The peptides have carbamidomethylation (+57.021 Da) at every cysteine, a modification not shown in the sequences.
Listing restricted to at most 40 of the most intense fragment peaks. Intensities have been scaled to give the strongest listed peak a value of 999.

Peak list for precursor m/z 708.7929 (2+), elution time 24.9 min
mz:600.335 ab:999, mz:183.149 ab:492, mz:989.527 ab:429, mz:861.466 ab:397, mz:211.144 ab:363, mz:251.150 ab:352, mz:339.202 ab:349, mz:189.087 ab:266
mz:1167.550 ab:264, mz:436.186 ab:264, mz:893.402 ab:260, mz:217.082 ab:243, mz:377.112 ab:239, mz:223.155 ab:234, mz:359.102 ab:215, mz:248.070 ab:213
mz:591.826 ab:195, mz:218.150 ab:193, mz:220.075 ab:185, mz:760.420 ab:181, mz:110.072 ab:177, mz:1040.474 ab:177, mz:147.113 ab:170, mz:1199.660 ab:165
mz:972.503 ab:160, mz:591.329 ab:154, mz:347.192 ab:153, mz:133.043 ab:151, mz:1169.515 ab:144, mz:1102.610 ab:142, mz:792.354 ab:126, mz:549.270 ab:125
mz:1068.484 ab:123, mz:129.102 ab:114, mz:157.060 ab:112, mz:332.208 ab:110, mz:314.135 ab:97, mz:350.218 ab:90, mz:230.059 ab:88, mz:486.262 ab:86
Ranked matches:
#1 CSEFTNEICEK: very strong, 99%
Calculated monoisotopic mass: 1415.5697 Da
Error: +1.1 ppm
Share of listed intensity explained: 27%
Cleavages seen: 7 of 10
Measured neutral mass: 1415.571 Da
Assigned peaks:
- y1, 147.113
- y3, 436.186
- y4, 549.270
- y6, 792.354
- y7, 893.402
- y8, 1040.474
- y9, 1169.515
- b2, 248.070
- b3, 377.112
- y1-H2O, 129.102
- b2-H2O, 230.059
- b3-H2O, 359.102
- a1, 133.043
- a2, 220.075
Another precursor seems to contribute: SEPLQTTQAIEAK (2+), giving b2 217.082, y2 218.150, b3 314.135, y3 347.192, y7 760.420, y8 861.466, y9 989.527, y10 1102.610, y11 1199.660

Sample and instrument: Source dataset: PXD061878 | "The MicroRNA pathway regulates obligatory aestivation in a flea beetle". The sample originates from Psylliodes chrysocephalus. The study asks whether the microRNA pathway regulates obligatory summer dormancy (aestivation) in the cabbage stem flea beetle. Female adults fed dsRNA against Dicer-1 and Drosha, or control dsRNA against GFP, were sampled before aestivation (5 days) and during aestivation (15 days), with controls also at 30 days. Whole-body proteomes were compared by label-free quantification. Experimental condition: material: whole body, adult females (pool of 4). Digestion enzyme: trypsin. Fragment spectra were generated by HCD and measured on Q Exactive.